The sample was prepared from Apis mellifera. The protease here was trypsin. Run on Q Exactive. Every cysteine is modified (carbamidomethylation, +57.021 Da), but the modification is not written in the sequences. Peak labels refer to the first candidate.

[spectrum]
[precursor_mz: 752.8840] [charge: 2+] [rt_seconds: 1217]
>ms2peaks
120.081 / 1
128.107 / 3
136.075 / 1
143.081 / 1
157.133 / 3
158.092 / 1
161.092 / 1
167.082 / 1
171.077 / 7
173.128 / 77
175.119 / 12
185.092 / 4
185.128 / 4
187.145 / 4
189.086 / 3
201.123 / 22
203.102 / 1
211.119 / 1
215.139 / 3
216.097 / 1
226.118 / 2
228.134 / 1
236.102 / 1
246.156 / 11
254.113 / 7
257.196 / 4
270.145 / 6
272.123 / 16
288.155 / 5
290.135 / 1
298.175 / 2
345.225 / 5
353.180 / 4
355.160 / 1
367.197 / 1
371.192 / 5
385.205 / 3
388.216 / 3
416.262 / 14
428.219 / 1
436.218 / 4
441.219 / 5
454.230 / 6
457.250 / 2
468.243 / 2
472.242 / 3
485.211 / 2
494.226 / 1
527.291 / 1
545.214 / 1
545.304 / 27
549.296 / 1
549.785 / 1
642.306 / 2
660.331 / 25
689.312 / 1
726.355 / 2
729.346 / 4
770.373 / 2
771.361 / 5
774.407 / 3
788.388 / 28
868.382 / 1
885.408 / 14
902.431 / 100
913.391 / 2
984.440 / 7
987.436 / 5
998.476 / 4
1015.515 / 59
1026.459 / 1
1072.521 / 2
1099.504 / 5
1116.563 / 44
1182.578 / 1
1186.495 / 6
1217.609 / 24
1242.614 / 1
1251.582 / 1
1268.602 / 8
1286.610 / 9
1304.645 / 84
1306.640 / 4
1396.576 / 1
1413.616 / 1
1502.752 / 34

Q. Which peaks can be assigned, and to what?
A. y1 175.119, y2 246.156, y3 345.225, y4 416.262, y5 545.304, y6 660.331, y7 788.388, y8 902.431, y9 1015.515, y10 1116.563, y11 1217.609, y12 1304.645, b2 201.123, b3 288.155, y1-NH3 158.092, y5-H2O 527.291, y7-H2O 770.373, y7-NH3 771.361, y8-NH3 885.408, y10-H2O 2+ 549.785, b3-H2O 270.145, b4-H2O 371.192, b5-H2O 472.242, a2 173.128, int(ST-CO) 161.092, int(ST-H2O) 171.077, int(TT-H2O) 185.092, int(TL-CO) 187.145, int(ST) 189.086, int(TT) 203.102, int(TL) 215.139, int(LN) 228.134, int(STT-H2O) 272.123, int(STT) 290.135

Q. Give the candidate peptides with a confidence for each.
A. TVSTTLNQDEAVAR - 99%

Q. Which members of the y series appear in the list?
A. y1, y2, y3, y4, y5, y6, y7, y8, y9, y10, y11 and y12.

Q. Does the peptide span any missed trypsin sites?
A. Zero.

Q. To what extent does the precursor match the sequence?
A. Since the calculated m/z is 752.8837, the error works out to +0.4 ppm.

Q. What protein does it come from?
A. Heat shock 70 kDa protein 4 isoform X1 (LOC408706, A0A7M7R918), residues 364 to 377; number of other genes with the same peptide: 1.